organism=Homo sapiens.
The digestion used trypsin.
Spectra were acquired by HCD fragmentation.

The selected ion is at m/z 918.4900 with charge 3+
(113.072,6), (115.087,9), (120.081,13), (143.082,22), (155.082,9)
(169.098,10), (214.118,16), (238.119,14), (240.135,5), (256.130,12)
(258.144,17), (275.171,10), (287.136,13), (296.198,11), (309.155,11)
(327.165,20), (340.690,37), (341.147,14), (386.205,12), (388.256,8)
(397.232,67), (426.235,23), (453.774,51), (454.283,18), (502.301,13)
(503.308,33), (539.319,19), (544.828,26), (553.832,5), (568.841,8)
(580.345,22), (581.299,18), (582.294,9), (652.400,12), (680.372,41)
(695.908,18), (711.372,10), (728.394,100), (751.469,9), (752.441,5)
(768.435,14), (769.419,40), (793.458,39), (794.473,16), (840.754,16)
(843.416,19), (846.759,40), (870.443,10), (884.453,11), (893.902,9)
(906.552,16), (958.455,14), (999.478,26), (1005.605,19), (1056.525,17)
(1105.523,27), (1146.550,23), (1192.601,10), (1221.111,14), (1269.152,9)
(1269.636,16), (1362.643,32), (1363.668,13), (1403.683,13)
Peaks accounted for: 275.17 [y2 +QK], 388.26 [y3 +L], 502.30 [y4 +N], 728.39 [y6 +PE], 843.42 [y7 +D], 958.46 [y8 +D], 1105.52 [y9 +F], 1362.64 [y12 +GSL], 256.13 [b3 +(+42.01)-AAA], 582.29 [b7], 258.14 [y2-NH3], 711.37 [y6-NH3], 1192.60 [y23-NH3++], 238.12 [b3-H2O], 240.14 [internal AAP], 287.14 [internal TAN], 327.17 [internal APGT], 341.15 [internal PEN], 386.21 [internal VTAN], 426.24 [internal PGTAV], 539.32 [internal PGTAVL], 120.08 [immonium F]
Putative IDs:
#1 (+42.01)-AAAPGTAVLLVTANVGSLFDDPENLQK	90%
PTMs: acetylation on the N-terminus
Calculated monoisotopic mass: 2752.4283 Da
Precursor error: +7.2 ppm
Backbone bonds with an ion: 10 of 26
Source protein: Inositol polyphosphate-5-phosphatase A (INPP5A, Q14642)
Protein's organism: Homo sapiens
Stretches of unproven order: A1-A3, P4-A7, V8-V15, G16-L18, P22-E23, Q26-K27